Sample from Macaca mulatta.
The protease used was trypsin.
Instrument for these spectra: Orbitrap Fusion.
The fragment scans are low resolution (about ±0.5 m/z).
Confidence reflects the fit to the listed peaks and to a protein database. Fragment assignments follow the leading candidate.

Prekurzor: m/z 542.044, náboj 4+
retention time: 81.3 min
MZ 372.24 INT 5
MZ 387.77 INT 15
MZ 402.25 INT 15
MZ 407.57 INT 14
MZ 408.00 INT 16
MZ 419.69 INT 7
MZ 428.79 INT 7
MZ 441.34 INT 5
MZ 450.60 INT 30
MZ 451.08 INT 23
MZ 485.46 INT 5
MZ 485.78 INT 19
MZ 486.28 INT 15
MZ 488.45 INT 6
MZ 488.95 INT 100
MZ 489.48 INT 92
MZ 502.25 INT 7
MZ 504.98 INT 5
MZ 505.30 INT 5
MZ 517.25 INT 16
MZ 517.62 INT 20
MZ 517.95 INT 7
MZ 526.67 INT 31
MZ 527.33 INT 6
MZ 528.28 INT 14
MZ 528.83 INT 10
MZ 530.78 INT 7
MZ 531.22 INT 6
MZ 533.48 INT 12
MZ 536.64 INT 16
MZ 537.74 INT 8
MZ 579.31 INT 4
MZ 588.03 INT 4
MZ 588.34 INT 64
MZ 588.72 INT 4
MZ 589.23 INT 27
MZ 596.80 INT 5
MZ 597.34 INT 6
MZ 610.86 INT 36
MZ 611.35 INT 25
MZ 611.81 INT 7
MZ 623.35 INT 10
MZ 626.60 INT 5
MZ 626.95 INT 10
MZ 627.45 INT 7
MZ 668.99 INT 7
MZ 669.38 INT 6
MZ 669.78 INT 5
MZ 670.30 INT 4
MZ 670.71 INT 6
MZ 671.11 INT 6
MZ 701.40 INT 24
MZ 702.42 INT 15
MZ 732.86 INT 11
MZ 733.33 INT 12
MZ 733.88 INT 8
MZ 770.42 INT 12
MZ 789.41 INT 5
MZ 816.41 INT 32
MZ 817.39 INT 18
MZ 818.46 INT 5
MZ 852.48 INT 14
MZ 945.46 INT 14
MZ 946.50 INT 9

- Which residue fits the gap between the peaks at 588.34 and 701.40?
  The peaks are 113.06 apart, matching leucine or isoleucine (L/I) with residue mass 113.08.

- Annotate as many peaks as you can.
  - y(3), 402.25
- b(8)+++, 450.60
- b(5)++, 485.78
- b(9)+++, 488.95
- b(10)+++, 526.67
- y(4), 588.34
- b(7)++, 610.86
- b(12)+++, 626.95
- y(5), 701.40
- b(9)++, 733.33
- y(12)-H2O++, 770.42
- b(10)++, 789.41
- y(6), 816.41
- y(6) isotope, 817.39
- y(7), 945.46
- y(7) isotope, 946.50

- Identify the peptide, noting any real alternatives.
  (tmtpro)-RFNTFIHEDIWNIR [near certain, 99%]

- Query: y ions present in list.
  y3, y4, y5, y6 and y7.

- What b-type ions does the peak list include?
  b5, b7, b8, b9, b10 and b12.

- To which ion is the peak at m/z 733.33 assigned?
  m/z 733.33 is assigned as b(9)++, that is, the first 9 residues (RFNTFIHED), charge 2+.

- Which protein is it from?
  Ribonuclease 4 (RAB1, W0UVA6), residues 69 to 82 (other genes whose proteins hold it: 1).